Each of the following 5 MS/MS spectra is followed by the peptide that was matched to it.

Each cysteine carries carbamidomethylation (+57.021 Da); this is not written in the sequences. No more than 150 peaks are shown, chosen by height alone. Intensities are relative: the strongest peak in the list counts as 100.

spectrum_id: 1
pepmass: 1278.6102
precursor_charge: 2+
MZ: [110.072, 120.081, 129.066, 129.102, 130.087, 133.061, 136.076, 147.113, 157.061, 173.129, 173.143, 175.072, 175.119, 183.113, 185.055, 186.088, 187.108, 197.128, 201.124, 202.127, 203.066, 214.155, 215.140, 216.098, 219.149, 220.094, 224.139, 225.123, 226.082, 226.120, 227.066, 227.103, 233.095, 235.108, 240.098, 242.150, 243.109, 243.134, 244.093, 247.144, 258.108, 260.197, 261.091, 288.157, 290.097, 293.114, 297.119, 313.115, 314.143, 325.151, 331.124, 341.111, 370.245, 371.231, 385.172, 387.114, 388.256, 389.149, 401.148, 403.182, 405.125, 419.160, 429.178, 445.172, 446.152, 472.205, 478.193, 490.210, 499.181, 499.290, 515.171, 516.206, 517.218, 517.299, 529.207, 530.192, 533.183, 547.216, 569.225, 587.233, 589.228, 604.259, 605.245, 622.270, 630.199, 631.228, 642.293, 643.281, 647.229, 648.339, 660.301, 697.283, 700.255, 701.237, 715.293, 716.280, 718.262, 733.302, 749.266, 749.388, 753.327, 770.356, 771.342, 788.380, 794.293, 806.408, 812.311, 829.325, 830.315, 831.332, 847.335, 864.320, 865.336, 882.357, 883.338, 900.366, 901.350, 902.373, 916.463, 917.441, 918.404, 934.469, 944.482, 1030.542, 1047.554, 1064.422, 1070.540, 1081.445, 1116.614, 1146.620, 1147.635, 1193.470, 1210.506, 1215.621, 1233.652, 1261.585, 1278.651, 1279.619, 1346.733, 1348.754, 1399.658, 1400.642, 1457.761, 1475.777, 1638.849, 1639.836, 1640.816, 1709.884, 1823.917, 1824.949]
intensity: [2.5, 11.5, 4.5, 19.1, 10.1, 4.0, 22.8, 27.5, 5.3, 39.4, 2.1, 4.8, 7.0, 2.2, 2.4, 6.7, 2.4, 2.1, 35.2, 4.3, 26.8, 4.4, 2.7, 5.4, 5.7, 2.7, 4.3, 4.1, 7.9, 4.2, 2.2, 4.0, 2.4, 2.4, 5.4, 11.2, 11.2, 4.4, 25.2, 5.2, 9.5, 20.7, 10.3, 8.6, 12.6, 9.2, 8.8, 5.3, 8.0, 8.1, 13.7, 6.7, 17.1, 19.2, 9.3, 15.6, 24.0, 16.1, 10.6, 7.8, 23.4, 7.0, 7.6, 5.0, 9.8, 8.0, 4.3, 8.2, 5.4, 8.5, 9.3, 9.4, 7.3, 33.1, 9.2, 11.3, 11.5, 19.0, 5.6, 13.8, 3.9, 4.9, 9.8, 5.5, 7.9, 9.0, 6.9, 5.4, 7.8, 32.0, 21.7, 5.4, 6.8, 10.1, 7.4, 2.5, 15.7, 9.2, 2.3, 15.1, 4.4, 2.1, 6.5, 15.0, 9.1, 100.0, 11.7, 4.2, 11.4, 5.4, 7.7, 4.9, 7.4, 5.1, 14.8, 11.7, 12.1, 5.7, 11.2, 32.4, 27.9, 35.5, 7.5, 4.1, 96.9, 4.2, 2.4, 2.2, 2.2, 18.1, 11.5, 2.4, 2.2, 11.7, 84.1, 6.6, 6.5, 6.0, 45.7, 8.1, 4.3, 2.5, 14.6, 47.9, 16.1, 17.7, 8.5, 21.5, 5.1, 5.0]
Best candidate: SLSDSDQNAYELSVLQGTMEQIK (0.99)
Intensity explained: 68%
Bonds covered: 21 of 22
Precursor neutral mass: 2555.206 Da
Fragment matches: y1 = 147.11; y2 = 260.20; y3 = 388.26; y4 = 517.30; y5 = 648.34; y6 = 749.39; y7 = 806.41; y8 = 934.47; y9 = 1047.55; y10 = 1146.62; y11 = 1233.65; y12 = 1346.73; y13 = 1475.78; y14 = 1638.85; y15 = 1709.88; y16 = 1823.92; b2 = 201.12; b3 = 288.16; b4 = 403.18; b5 = 490.21; b6 = 605.25; b7 = 733.30; b10 = 1081.45; y1-H2O = 129.10; y1-NH3 = 130.09; y3-H2O = 370.25; y3-NH3 = 371.23; y4-H2O = 499.29; y8-H2O = 916.46; y8-NH3 = 917.44; y13-H2O = 1457.76; b2-H2O = 183.11; b4-H2O = 385.17; b5-H2O = 472.21; b6-H2O = 587.23; b7-H2O = 715.29; b7-NH3 = 716.28; b8-NH3 = 830.32; b9-H2O = 900.37; b9-NH3 = 901.35; b10-NH3 = 1064.42; b11-NH3 = 1193.47; a2 = 173.13; int SD-CO = 175.07; int SD-H2O = 185.06; int NA = 186.09; int SV = 187.11; int SD = 203.07; int LQ-CO = 214.16; int EL-CO = 215.14; int DQ-CO = 216.10; int EL-H2O = 225.12; int TM = 233.10; int AY = 235.11; int EQ-H2O = 240.10; int LQ = 242.15; int QN = 243.11; int EL = 243.13; int DQ = 244.09; int EQ = 258.11; int ME = 261.09; int SDS = 290.10; int YE = 293.11; int SDQ-H2O = 313.12; int SDQ = 331.12; int MEQ = 389.15; int SDSD = 405.13; int GTME = 419.16; int DSDQ = 446.15; int NAYE = 478.19; imm Y = 136.08; b2 13C = 202.13

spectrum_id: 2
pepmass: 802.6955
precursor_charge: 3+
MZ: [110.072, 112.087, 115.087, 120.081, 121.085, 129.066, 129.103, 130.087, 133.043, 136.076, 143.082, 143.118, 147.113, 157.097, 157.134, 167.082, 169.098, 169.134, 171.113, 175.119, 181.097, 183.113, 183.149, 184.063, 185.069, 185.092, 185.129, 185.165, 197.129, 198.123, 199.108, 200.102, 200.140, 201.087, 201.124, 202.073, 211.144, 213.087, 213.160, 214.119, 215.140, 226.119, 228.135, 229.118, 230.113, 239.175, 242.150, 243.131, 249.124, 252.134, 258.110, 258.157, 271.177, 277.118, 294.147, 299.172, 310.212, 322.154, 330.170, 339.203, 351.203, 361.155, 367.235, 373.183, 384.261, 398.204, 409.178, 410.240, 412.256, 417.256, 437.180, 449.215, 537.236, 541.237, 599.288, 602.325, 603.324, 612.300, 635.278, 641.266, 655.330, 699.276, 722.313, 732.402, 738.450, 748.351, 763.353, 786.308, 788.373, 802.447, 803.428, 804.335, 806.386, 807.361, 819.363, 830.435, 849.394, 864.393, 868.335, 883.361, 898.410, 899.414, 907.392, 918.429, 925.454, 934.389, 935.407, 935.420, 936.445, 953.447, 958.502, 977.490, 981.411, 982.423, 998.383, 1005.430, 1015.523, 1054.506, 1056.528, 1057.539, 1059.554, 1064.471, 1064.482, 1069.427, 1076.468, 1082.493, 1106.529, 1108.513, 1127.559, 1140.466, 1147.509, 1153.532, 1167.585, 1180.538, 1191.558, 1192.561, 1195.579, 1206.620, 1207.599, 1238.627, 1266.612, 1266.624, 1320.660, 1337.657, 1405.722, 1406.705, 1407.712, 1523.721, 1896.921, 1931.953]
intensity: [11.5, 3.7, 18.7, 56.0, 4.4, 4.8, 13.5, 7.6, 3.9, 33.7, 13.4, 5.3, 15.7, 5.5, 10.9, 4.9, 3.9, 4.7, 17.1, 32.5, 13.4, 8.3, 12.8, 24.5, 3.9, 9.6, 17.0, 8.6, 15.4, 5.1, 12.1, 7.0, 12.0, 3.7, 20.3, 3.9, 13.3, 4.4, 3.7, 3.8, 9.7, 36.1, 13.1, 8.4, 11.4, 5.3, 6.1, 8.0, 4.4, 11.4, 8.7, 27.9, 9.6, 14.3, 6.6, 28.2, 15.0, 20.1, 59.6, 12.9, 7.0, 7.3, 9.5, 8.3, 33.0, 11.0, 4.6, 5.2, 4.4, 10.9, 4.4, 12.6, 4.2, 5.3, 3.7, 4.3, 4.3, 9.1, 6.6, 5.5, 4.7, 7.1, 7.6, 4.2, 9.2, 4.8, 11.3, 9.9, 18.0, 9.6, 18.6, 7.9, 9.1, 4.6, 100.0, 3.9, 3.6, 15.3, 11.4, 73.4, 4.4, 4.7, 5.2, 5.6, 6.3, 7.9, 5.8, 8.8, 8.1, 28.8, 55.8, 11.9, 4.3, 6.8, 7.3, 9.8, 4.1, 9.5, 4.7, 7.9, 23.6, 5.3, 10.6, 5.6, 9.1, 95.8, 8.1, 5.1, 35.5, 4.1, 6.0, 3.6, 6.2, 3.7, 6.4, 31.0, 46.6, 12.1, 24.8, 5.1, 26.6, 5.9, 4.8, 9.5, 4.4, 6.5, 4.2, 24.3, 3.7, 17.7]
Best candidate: EYRPPYFELAAADPSFDDM(+15.99)R (0.99)
Intensity explained: 40%
Bonds covered: 14 of 19
Precursor neutral mass: 2405.065 Da
Fragment matches: y1 = 175.12; y2 = 322.15; y3 = 437.18; y5 = 699.28; y6 = 786.31; y7 = 883.36; y8 = 998.38; y9 = 1069.43; y10 = 1140.47; b3 = 449.22; b6 = 806.39; b7 = 953.45; b8 = 1082.49; b9 = 1195.58; b10 = 1266.61; b11 = 1337.66; b13 = 1523.72; y2-CH4SO = 258.16; y3-CH4SO = 373.18; y5-CH4SO = 635.28; y6-CH4SO = 722.31; y7-CH4SO = 819.36; y8-CH4SO = 934.39; y9-CH4SO = 1005.43; y10-CH4SO = 1076.47; y11-CH4SO = 1147.51; b6-H2O = 788.37; b8-H2O = 1064.48; a7 = 925.45; a8 = 1054.51; a9 = 1167.59; a10 = 1238.63; int AAA = 214.12; int AAD = 258.11; int PYFE = 537.24; imm R-NH3 = 112.09; imm F = 120.08; imm Y = 136.08; imm F 13C = 121.09

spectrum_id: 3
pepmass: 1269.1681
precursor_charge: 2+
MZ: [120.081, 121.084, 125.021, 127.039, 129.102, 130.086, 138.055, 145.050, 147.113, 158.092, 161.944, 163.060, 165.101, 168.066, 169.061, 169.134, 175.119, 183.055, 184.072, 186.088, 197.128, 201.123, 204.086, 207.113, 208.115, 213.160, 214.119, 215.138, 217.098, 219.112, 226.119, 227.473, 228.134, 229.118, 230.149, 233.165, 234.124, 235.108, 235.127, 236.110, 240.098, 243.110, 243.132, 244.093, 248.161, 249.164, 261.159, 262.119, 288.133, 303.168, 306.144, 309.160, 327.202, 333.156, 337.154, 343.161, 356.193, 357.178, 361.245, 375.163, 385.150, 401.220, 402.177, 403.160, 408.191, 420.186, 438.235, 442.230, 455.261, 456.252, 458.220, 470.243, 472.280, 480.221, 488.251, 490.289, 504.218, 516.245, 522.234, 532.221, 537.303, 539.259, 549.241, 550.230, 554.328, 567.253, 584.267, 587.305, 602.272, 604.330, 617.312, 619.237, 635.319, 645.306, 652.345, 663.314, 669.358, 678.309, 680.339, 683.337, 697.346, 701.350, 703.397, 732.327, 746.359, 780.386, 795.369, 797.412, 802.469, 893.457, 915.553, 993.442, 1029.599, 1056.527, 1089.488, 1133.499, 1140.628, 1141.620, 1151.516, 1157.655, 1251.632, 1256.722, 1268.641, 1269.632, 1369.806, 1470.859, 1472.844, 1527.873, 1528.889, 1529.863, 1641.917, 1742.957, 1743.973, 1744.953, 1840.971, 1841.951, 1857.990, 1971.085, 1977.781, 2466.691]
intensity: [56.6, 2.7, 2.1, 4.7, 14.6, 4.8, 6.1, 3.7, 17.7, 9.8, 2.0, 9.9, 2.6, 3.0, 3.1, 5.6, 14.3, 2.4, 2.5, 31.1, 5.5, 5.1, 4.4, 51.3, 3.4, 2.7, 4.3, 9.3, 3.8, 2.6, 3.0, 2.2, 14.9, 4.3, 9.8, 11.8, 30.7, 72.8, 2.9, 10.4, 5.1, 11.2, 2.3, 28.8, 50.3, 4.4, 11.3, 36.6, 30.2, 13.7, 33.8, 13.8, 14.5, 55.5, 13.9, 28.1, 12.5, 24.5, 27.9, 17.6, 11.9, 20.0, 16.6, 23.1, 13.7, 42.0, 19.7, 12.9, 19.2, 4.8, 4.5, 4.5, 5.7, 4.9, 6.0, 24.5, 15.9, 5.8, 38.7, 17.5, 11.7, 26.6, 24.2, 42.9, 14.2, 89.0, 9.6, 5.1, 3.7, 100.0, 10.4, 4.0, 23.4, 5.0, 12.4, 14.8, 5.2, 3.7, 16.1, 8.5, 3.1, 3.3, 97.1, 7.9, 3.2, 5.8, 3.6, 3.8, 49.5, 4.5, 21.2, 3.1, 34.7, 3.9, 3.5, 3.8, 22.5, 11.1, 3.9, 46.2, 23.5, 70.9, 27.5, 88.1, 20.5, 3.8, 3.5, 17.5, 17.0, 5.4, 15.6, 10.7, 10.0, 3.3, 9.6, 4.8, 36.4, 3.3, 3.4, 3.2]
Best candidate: SFANFIDTNGTIVQNLVVNEITK (0.99)
Intensity explained: 74%
Bonds covered: 21 of 22
Precursor neutral mass: 2536.322 Da
Fragment matches: y1 = 147.11; y2 = 248.16; y3 = 361.25; y4 = 490.29; y5 = 604.33; y6 = 703.40; y7 = 802.47; y8 = 915.55; y9 = 1029.60; y10 = 1157.66; y11 = 1256.72; y12 = 1369.81; y13 = 1470.86; y14 = 1527.87; y15 = 1641.92; y16 = 1742.96; y17 = 1857.99; y18 = 1971.09; b2 = 235.11; b3 = 306.14; b4 = 420.19; b5 = 567.25; b6 = 680.34; b7 = 795.37; y1-H2O = 129.10; y1-NH3 = 130.09; y2-H2O = 230.15; y4-H2O = 472.28; y5-NH3 = 587.31; y10-NH3 = 1140.63; y17-NH3 = 1840.97; b2-H2O = 217.10; b3-H2O = 288.13; b4-H2O = 402.18; b4-NH3 = 403.16; b5-H2O = 549.24; b5-NH3 = 550.23; b6-NH3 = 663.31; b9-NH3 = 993.44; a2 = 207.11; a5 = 539.26; a6 = 652.35; int AN-CO = 158.09; int AN = 186.09; int TI-H2O = 197.13; int ID-CO = 201.12; int IV = 213.16; int VN = 214.12; int TI = 215.14; int FA = 219.11; int VQ = 228.13; int ID = 229.12; int FI-CO = 233.17; int NF-CO = 234.12; int QN = 243.11; int EI = 243.13; int NE = 244.09; int FI = 261.16; int NF = 262.12; int NLV = 327.20; int FAN = 333.16; int VNE = 343.16; int QNL = 356.19; int NEI = 357.18; int VVNE = 442.23; int IVQN = 455.26; int FANF = 480.22; imm F = 120.08; imm F 13C = 121.08; a2 13C = 208.12; int NF-CO 13C = 235.13; b2 13C = 236.11; y2 13C = 249.16; y14 13C = 1528.89; y16 13C = 1743.97

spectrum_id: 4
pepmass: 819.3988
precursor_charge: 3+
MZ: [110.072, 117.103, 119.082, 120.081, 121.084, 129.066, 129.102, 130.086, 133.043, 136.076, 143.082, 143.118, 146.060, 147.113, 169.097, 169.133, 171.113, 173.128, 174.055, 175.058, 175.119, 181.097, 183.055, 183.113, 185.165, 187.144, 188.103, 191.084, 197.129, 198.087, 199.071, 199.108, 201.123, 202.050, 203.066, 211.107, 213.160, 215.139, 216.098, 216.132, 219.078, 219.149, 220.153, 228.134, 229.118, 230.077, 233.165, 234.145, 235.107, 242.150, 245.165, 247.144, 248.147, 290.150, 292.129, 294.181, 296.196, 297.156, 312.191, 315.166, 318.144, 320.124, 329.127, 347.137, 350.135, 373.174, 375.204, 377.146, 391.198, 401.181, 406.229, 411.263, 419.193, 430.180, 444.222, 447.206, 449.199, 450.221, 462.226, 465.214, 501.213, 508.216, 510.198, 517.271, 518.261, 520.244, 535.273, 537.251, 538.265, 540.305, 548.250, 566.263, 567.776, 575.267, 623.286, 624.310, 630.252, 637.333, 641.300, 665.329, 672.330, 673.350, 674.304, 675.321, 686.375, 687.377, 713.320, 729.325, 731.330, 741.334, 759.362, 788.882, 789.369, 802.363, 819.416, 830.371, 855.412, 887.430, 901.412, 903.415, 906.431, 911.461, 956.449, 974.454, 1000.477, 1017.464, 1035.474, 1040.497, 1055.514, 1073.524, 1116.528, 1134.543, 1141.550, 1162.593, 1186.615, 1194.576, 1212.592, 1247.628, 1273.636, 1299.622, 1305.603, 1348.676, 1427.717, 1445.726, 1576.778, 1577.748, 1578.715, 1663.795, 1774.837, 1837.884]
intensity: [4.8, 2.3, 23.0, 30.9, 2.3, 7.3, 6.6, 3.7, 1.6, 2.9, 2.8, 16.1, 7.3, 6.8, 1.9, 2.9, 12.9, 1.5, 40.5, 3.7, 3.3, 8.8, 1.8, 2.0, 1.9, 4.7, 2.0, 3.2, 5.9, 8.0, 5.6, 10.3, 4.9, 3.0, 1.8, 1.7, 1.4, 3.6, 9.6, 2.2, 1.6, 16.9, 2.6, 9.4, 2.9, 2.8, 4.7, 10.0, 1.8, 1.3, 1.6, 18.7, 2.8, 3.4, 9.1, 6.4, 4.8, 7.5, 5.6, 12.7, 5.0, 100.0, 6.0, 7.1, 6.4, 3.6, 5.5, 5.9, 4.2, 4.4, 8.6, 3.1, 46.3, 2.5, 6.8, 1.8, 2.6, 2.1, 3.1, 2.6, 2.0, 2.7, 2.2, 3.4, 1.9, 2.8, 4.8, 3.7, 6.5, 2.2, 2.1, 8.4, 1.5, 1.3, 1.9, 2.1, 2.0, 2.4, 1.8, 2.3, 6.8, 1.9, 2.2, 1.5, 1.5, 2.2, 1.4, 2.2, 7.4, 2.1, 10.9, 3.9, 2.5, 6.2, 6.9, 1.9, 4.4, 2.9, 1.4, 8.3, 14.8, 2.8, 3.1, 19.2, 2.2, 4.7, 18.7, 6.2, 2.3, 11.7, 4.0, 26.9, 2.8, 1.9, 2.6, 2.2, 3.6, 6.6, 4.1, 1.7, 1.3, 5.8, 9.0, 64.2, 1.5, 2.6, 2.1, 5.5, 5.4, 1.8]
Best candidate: GISDFVFLGSCSLVATAGHSSESK (0.99)
Intensity explained: 22%
Bonds covered: 17 of 23
Precursor neutral mass: 2455.175 Da
Fragment matches: y1 = 147.11; y2 = 234.15; y4 = 450.22; y5 = 537.25; y6 = 674.30; y7 = 731.33; y8 = 802.36; y9 = 903.42; y10 = 974.45; y11 = 1073.52; y12 = 1186.62; y13 = 1273.64; y13++ = 637.33; y16 = 1577.75; y16++ = 789.37; y18 = 1837.88; b2 = 171.11; b4 = 373.17; b5 = 520.24; y1-H2O = 129.10; y1-NH3 = 130.09; y2-H2O = 216.13; y7-H2O = 713.32; y10-H2O = 956.45; y11-H2O = 1055.51; y22-H2O++ = 1134.54; a2 = 143.12; int SDF = 350.14; imm H = 110.07; imm F = 120.08; imm C(cam) = 133.04; imm F 13C = 121.08

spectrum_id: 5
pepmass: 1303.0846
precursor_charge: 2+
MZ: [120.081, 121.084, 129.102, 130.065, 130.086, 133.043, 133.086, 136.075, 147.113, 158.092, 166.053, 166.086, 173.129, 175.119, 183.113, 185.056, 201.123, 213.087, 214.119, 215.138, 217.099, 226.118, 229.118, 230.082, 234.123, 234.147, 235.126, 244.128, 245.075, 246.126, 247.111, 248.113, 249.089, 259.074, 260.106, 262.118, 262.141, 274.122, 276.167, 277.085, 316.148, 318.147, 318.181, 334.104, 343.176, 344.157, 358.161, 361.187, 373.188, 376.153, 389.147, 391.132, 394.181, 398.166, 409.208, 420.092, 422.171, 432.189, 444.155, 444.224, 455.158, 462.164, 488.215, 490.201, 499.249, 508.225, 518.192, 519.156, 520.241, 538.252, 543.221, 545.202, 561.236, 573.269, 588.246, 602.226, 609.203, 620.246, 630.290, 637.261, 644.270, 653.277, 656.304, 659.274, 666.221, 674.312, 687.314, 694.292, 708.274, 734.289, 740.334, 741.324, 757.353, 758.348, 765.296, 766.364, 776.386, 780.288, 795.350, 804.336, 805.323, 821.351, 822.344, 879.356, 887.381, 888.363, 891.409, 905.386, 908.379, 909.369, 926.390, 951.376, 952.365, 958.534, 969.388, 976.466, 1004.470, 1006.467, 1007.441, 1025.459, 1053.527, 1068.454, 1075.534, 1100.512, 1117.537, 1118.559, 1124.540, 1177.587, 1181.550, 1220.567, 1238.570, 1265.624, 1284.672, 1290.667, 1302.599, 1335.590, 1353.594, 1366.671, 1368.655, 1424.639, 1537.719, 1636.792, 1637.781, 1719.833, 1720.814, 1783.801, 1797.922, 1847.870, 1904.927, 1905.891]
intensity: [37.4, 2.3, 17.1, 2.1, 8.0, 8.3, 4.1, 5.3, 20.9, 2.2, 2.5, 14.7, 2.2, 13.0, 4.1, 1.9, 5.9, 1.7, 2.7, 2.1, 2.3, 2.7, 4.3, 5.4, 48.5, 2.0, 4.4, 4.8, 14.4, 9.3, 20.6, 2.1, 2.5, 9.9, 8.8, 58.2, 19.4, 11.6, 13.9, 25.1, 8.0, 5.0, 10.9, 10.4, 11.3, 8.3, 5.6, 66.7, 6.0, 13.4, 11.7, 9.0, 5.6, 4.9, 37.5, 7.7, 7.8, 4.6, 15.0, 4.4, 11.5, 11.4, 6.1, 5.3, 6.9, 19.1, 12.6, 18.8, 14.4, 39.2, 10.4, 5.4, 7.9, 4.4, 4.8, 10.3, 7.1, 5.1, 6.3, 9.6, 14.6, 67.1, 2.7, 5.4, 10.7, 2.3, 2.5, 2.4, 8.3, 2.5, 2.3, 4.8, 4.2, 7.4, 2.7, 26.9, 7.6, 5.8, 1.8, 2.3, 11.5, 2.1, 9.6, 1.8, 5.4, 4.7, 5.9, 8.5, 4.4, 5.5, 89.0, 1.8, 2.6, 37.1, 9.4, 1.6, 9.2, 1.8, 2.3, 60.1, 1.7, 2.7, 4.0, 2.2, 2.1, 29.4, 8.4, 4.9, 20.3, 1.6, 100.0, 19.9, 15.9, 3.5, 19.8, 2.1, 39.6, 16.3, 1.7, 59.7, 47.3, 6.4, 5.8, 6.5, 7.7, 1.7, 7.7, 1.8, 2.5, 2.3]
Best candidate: NFVM(+15.99)EGGAM(+15.99)VLADGGVVCIDEFDK (0.99)
Intensity explained: 70%
Bonds covered: 21 of 23
Precursor neutral mass: 2604.155 Da
Fragment matches: y1 = 147.11; y2 = 262.14; y3 = 409.21; y4 = 538.25; y5 = 653.28; y6 = 766.36; y7 = 926.39; y8 = 1025.46; y9 = 1124.54; y11 = 1238.57; y12 = 1353.59; y14 = 1537.72; y15 = 1636.79; y16 = 1783.80; b2 = 262.12; b3 = 361.19; b4 = 508.23; b5 = 637.26; b6 = 694.29; b8 = 822.34; b9 = 969.39; b10 = 1068.45; b11 = 1181.55; b14 = 1424.64; y1-H2O = 129.10; y1-NH3 = 130.09; y2-H2O = 244.13; y4-H2O = 520.24; y7-H2O = 908.38; y7-NH3 = 909.37; y8-H2O = 1007.44; y11-H2O = 1220.57; y12-H2O = 1335.59; y16-CH4SO = 1719.83; b3-H2O = 343.18; b3-NH3 = 344.16; b4-CH4SO = 444.22; b5-CH4SO = 573.27; b5-NH3 = 620.25; b6-CH4SO = 630.29; b7-NH3 = 734.29; b8-CH4SO = 758.35; b8-H2O = 804.34; b8-NH3 = 805.32; b9-CH4SO = 905.39; b9-H2O = 951.38; b9-NH3 = 952.37; b11-CH4SO = 1117.54; a2 = 234.12; int ID-CO = 201.12; int GGV = 214.12; int ID = 229.12; int DE = 245.08; int CI-CO = 246.13; int VM(+15.99) = 247.11; int M(+15.99)E-CO = 249.09; int M(+15.99)E-H2O = 259.07; int VC = 260.11; int CI = 274.12; int M(+15.99)E = 277.09; int AM(+15.99)V = 318.15; int M(+15.99)EG = 334.10; int IDE = 358.16; int VCI = 373.19; int VM(+15.99)E = 376.15; int CID = 389.15; int FVM(+15.99) = 394.18; int VCID = 488.22; int CIDE = 518.19; imm F = 120.08; imm C(cam) = 133.04; imm F 13C = 121.08; a2 13C = 235.13; int VM(+15.99) 13C = 248.11; y15 13C = 1637.78

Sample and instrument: The study's record names Spodoptera frugiperda and Trichoplusia ni. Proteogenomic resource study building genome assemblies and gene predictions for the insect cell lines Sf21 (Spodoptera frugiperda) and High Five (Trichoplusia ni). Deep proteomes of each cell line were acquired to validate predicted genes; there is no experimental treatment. The digesting enzyme was trypsin. The software merged each recognised isotope cluster into one peak at charge 1.